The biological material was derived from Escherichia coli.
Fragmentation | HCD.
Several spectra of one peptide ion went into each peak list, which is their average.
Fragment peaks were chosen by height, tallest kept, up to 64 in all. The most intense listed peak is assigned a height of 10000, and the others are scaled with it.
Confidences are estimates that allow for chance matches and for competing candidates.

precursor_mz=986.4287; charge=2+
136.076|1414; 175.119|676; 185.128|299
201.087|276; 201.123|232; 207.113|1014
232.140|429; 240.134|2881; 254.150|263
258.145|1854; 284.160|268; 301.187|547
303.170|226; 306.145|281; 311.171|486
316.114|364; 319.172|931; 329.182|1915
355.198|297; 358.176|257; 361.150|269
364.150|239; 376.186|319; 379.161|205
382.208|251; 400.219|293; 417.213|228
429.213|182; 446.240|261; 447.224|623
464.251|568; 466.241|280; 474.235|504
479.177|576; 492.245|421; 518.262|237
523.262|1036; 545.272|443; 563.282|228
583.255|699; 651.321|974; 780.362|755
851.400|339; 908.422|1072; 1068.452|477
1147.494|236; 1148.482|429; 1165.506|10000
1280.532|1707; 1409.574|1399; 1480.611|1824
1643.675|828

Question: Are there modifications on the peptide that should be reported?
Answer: Yes, it carries carbamidomethylation on C10.

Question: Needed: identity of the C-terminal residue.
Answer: Arginine, symbol R.

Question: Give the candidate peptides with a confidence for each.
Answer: GSLAYAEDPC(cam)GAEQGFSGR [99%]

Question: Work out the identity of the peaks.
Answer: {"175.119": "y1", "232.140": "y2", "319.172": "y3", "466.241": "y4", "523.262": "y5", "651.321": "y6", "780.362": "y7", "851.400": "y8", "908.422": "y9", "1068.452": "y10", "1165.506": "y11", "583.255": "y11++", "1280.532": "y12", "1409.574": "y13", "1480.611": "y14", "1643.675": "y15", "258.145": "b3", "329.182": "b4", "492.245": "b5", "563.282": "b6", "1147.494": "y11-H2O", "1148.482": "y11-NH3", "240.134": "b3-H2O", "311.171": "b4-H2O", "474.235": "b5-H2O", "545.272": "b6-H2O", "301.187": "a4", "464.251": "a5", "185.128": "internal-LA", "201.087": "internal-AE", "201.123": "internal-SL", "306.145": "internal-AYA", "316.114": "internal-AED", "364.150": "internal-YAE", "479.177": "internal-YAED", "136.076": "Imm-Y"}

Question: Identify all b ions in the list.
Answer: b3, b4, b5 and b6.

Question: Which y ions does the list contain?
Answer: y1, y2, y3, y4, y5, y6, y7, y8, y9, y10, y11, y12, y13, y14 and y15.